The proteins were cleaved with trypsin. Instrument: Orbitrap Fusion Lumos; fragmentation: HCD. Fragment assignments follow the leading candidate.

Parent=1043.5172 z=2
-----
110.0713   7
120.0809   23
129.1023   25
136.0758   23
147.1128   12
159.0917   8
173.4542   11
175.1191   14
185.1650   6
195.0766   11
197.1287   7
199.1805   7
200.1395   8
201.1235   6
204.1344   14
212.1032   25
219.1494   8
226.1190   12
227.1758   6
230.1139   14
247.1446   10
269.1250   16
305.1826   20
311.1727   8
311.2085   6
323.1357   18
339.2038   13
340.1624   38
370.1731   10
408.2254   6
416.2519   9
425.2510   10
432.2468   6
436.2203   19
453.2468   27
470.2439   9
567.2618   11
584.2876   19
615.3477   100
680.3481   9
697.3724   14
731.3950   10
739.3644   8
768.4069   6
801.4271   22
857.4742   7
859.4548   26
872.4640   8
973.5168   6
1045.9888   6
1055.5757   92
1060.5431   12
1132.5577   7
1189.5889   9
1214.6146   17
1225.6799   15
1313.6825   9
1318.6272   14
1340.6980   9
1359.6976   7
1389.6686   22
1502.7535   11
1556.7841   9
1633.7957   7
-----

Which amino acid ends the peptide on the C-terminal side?
Lysine, symbol K.

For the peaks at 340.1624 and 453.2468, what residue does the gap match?
With a residue mass of 113.0841, leucine or isoleucine (L/I) matches the gap of 113.0844.

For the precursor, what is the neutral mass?
Result 2085.020 Da; calc: (m/z − 1.00728) × 2.

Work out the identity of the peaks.
147.1128 y1 +K; 204.1344 y2 +G; 305.1826 y3 +T; 615.3477 y6 +PNV; 801.4271 y7 +W; 872.4640 y8 +A; 973.5168 y9 +T; 1060.5431 y10 +S; 1189.5889 y11 +E; 1318.6272 y12 +E; 1389.6686 y13 +A; 1502.7535 y14 +I; 1633.7957 y15 +M; 212.1032 b2 +NP; 269.1250 b3 +G; 340.1624 b4 +A; 453.2468 b5 +I; 584.2876 b6 +M; 697.3724 b7 +I; 768.4069 b8 +A; 129.1023 y1-H2O; 195.0766 b2-NH3; 323.1357 b4-NH3; 436.2203 b5-NH3; 567.2618 b6-NH3; 680.3481 b7-NH3; 425.2510 a5; 201.1235 int(VT); 226.1190 int(PGA); 311.1727 int(PNV); 339.2038 int(PGAI); 470.2439 int(PGAIM); 159.0917 imm W

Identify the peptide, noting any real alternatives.
NPGAIMIAEESTAWPNVTGK - 0.99

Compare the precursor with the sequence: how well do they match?
Error in ppm: -0.1 (calculated m/z 1043.5173).

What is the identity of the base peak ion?
m/z 615.3477 represents y6, namely the last 6 residues (PNVTGK), charge 1+.

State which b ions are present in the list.
b2, b3, b4, b5, b6, b7 and b8.